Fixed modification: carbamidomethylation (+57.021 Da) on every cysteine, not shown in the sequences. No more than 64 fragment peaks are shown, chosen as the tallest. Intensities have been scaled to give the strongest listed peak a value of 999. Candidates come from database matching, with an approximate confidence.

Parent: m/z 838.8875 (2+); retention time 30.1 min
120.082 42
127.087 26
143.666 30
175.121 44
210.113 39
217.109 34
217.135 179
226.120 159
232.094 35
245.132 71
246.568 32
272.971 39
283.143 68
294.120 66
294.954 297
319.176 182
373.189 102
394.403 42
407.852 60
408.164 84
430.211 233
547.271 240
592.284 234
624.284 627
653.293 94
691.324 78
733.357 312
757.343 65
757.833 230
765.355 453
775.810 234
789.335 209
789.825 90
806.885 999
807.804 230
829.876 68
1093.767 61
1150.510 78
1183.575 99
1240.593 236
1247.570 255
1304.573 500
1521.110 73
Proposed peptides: {"FPQGPPSQM[+15.9949]GSPMGSR": "high, 99%"}
Modified residues: oxidation on M9
Chemical formula: C70H109N21O23S2
Theoretical neutral mass: 1675.7447 Da
Precursor mass error: +9.4 ppm
Matched intensity: 70%
Backbone bonds with an ion: 9 of 15
Protein match: Paraspeckle component 1 (PSPC1, Q8WXF1)
Protein positions: 467-482
Organism: Homo sapiens
Measured neutral mass: 1675.760 Da
Labelled peaks: 120.08 F immonium | 175.12 y1 | 217.14 a2 | 226.12 int PQ | 245.13 b2 | 283.14 int PQG | 319.18 y3 | 373.19 b3 | 430.21 b4 | 547.27 y5 | 592.28 y12-CH4SO++ | 624.28 y12++ | 691.32 y7 | 733.36 y15-CH4SO++ | 765.36 y15++ | 806.89 precursor-CH4SO++ | 829.88 precursor-H2O++ | 1150.51 y11 | 1240.59 y13-CH4SO | 1247.57 y12 | 1304.57 y13

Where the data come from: Organism: Homo sapiens. Proteolysis was carried out with trypsin. The technique used to fragment the peptides was HCD.